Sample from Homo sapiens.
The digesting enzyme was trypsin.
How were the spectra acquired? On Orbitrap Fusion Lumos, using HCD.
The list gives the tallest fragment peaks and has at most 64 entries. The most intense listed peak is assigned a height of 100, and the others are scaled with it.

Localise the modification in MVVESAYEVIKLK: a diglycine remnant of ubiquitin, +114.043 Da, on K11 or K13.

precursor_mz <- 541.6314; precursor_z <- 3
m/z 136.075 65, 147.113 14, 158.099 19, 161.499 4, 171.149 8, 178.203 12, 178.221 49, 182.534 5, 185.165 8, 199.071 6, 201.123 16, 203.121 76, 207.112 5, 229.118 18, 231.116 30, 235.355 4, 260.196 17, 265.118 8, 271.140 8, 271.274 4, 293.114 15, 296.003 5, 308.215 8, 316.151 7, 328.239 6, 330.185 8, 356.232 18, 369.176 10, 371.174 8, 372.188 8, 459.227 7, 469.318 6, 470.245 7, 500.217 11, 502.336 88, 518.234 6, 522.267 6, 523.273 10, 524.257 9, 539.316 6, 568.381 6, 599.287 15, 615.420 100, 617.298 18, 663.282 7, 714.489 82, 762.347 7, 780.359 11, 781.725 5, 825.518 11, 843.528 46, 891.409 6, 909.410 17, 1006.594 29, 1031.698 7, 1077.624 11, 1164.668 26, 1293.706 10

Judged by y1 at 147.113 and y2 at 260.196, the fit is to K11 and not to K13. Answer: K11 (MVVESAYEVIK[GG]LK).

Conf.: 99%
Identified fragments: y1 at 147.113, y2 at 260.196, y3 at 502.336, y4 at 615.420, y4++ at 308.215, y5 at 714.489, y6 at 843.528, y7 at 1006.594, y8 at 1077.624, y8++ at 539.316, y9 at 1164.668, y10 at 1293.706, b2 at 231.116, b3 at 330.185, b4 at 459.227, b6 at 617.298, b7 at 780.359, b8 at 909.410, y6-H2O at 825.518, b6-H2O at 599.287, b7-H2O at 762.347, a2 at 203.121, internal VE-CO at 201.123, internal VE at 229.118, internal YE-CO at 265.118, internal YE at 293.114, internal VES at 316.151, internal IK[GG] at 356.232, internal VIK[GG]L at 568.381, Imm-Y at 136.075